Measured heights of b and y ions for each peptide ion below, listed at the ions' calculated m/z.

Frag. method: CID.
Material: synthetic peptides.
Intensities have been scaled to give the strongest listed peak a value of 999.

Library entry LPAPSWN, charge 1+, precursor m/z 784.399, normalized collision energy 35
282.181/20 [b3], 319.140/110 [y2]
406.172/20 [y3], 466.266/80 [b5]
503.225/999 [y4], 574.262/210 [y5]
652.345/340 [b6], 671.315/170 [y6]

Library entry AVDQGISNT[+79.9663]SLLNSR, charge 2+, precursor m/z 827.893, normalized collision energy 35
262.151/70 [y2], 286.140/30 [b3]
376.194/290 [y3], 414.198/70 [b4]
435.708/10 [y7 2+], 471.220/70 [b5]
489.278/360 [y4], 536.245/20 [y9 2+]
584.304/260 [b6], 602.362/150 [y5]
621.298/10 [y11 2+], 671.336/70 [b7]
685.327/230 [y12 2+], 689.394/200 [y6]
742.841/290 [y13 2+], 785.379/130 [b8]
792.375/80 [y14 2+], 870.408/70 [y7]
966.393/20 [b9], 984.451/120 [y8]
1053.425/50 [b10], 1071.483/999 [y9]
1166.509/90 [b11], 1184.567/80 [y10]
1241.589/210 [y11], 1279.593/100 [b12]
1393.636/70 [b13], 1480.668/20 [b14]

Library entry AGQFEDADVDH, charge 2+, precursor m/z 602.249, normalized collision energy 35
257.124/260 [b3], 271.104/80 [y2]
370.172/140 [y3], 400.656/10 [y7 2+]
404.193/250 [b4], 474.191/30 [y8 2+]
485.199/350 [y4], 533.235/240 [b5]
538.220/340 [y9 2+], 556.236/330 [y5]
566.731/160 [y10 2+], 648.262/110 [b6]
671.263/719 [y6], 719.299/100 [b7]
800.306/759 [y7], 834.326/90 [b8]
933.395/60 [b9], 947.374/999 [y8]
1048.422/40 [b10]

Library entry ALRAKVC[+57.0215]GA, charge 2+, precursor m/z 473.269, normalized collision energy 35
267.639/125 [y5 2+], 307.107/749 [y3]
320.219/62 [b6 2+], 341.230/312 [b3]
400.234/874 [b7 2+], 406.175/187 [y4]
412.267/62 [b4], 428.745/562 [b8 2+]
437.750/999 [y8 2+], 540.362/562 [b5]
605.308/187 [y6], 639.430/937 [b6]
761.409/62 [y7]

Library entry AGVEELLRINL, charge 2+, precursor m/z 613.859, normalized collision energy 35
228.134/122 [b3], 246.145/189 [y2]
357.177/89 [b4], 359.229/211 [y3]
371.253/22 [y6 2+], 434.748/144 [b8 2+]
435.774/22 [y7 2+], 486.219/89 [b5]
491.290/100 [b9 2+], 500.295/200 [y8 2+]
515.330/644 [y4], 548.311/999 [b10 2+]
549.830/144 [y9 2+], 578.340/255 [y10 2+]
599.304/533 [b6], 628.414/289 [y5]
712.388/366 [b7], 741.498/178 [y6]
868.489/555 [b8], 870.541/133 [y7]
981.573/777 [b9], 999.583/67 [y8]
1095.616/55 [b10], 1098.652/11 [y9]

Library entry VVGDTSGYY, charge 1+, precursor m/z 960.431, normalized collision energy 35
345.145/20 [y2], 371.193/20 [b4]
402.166/10 [y3], 472.240/100 [b5]
489.198/30 [y4], 559.272/70 [b6]
590.246/70 [y5], 616.294/130 [b7]
705.273/10 [y6], 762.294/180 [y7]
779.357/999 [b8], 861.362/30 [y8]

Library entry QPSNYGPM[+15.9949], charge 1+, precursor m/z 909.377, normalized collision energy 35
263.106/508 [y2], 320.127/999 [y3]
427.194/68 [b4], 483.191/830 [y4]
590.257/271 [b5], 597.234/271 [y5]
647.278/305 [b6], 684.266/559 [y6]
744.331/169 [b7], 781.319/135 [y7]

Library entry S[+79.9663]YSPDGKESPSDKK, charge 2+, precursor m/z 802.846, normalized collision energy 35
275.208/509 [y2], 331.069/200 [b2]
390.235/50 [y3], 418.101/240 [b3]
459.748/10 [y8 2+], 477.267/20 [y4]
488.259/100 [y9 2+], 515.154/50 [b4]
516.190/10 [b9 2+], 545.772/70 [y10 2+]
564.716/40 [b10 2+], 574.320/270 [y5]
594.299/799 [y11 2+], 608.232/20 [b11 2+]
630.181/90 [b5], 637.815/969 [y12 2+]
661.352/360 [y6], 687.202/10 [b6]
719.346/999 [y13 2+], 729.793/30 [b13 2+]
790.394/150 [y7], 815.297/10 [b7]
918.489/50 [y8], 944.340/140 [b8]
975.511/759 [y9], 1031.372/80 [b9]
1090.537/40 [y10], 1128.425/20 [b10]
1187.590/350 [y11], 1215.457/70 [b11]
1274.622/10 [y12], 1330.484/679 [b12]
1458.578/100 [b13]

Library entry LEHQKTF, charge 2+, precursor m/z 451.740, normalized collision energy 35
166.086/110 [y1], 243.134/140 [b2]
267.134/170 [y2], 318.677/30 [b5 2+]
330.677/999 [y5 2+], 369.201/380 [b6 2+]
380.193/150 [b3], 395.229/120 [y3]
508.251/70 [b4], 523.287/130 [y4]
636.346/230 [b5], 660.346/370 [y5]
737.394/50 [b6], 789.389/10 [y6]

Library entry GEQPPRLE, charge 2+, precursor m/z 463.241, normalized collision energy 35
148.060/10 [y1], 187.071/100 [b2]
261.145/20 [y2], 306.179/40 [y5 2+]
315.130/300 [b3], 370.208/260 [y6 2+]
389.714/20 [b7 2+], 412.183/40 [b4]
417.246/30 [y3], 434.730/10 [y7 2+]
514.298/50 [y4], 611.351/999 [y5]
665.337/10 [b6], 739.410/40 [y6]
778.421/20 [b7]

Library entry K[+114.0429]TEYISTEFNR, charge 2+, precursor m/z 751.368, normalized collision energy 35
289.162/90 [y2], 344.193/230 [b2]
418.711/80 [b6 2+], 433.722/10 [y7 2+]
436.230/500 [y3], 473.235/360 [b3]
565.273/330 [y4], 579.775/30 [y9 2+]
607.290/20 [b9 2+], 630.299/30 [y10 2+]
636.299/500 [b4], 664.312/20 [b10 2+]
666.321/410 [y5], 836.415/180 [b6]
866.437/999 [y7], 937.463/140 [b7]
1029.500/889 [y8], 1066.505/210 [b8]
1158.543/899 [y9], 1213.573/80 [b9]
1259.590/170 [y10], 1327.616/60 [b10]

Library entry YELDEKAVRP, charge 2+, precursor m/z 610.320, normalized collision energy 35
272.172/120 [y2], 293.113/380 [b2]
350.211/110 [y6 2+], 371.240/100 [y3]
406.197/160 [b3], 407.725/110 [y7 2+]
442.277/390 [y4], 464.267/689 [y8 2+]
474.737/20 [b8 2+], 521.224/150 [b4]
528.788/200 [y9 2+], 552.788/999 [b9 2+]
570.372/360 [y5], 650.267/70 [b5]
699.415/440 [y6], 778.362/50 [b6]
814.442/410 [y7], 849.399/70 [b7]
927.526/410 [y8], 948.467/120 [b8]
1056.568/10 [y9], 1104.568/40 [b9]

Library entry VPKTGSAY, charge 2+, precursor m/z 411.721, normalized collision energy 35
182.081/80 [y1], 197.128/30 [b2]
253.118/10 [y2], 321.184/10 [b7 2+]
325.223/10 [b3], 362.187/999 [y7 2+]
498.219/10 [y5], 570.325/10 [b6]
626.314/150 [y6], 641.362/120 [b7]
723.367/300 [y7]